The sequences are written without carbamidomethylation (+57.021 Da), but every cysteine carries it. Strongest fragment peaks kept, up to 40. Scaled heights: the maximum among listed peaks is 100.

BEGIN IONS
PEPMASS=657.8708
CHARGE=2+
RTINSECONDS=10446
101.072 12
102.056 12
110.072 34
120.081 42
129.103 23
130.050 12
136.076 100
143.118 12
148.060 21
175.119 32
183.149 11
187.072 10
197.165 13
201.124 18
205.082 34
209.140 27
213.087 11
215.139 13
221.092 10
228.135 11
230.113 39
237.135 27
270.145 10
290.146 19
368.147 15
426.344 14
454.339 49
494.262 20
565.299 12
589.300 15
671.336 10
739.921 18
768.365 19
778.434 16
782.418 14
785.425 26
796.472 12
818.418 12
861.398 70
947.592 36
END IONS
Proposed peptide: KLVIPPDLAYGE
Conf.: 85%
PTMs: none
Chemical formula: C62H99N13O18
Theoretical neutral mass: 1313.7231 Da
Matched intensity: 43%
Bonds covered: 4 of 11
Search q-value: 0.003
Observed mass: 1313.727 Da
Termini: one end was not made by the enzyme
Residues the ladder does not order: K1-I4, P5-A9
Peak assignments:
148.060  y1
205.082  y2
368.147  y3
861.398  y8
454.339  b4
947.592  b9
130.050  y1-H2O
187.072  y2-H2O
426.344  a4
494.262  PPDLA internal
102.056  imm. E
136.076  imm. Y

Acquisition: Proteins were cut into peptides with trypsin. MS/MS on Q Exactive, fragmentation by HCD.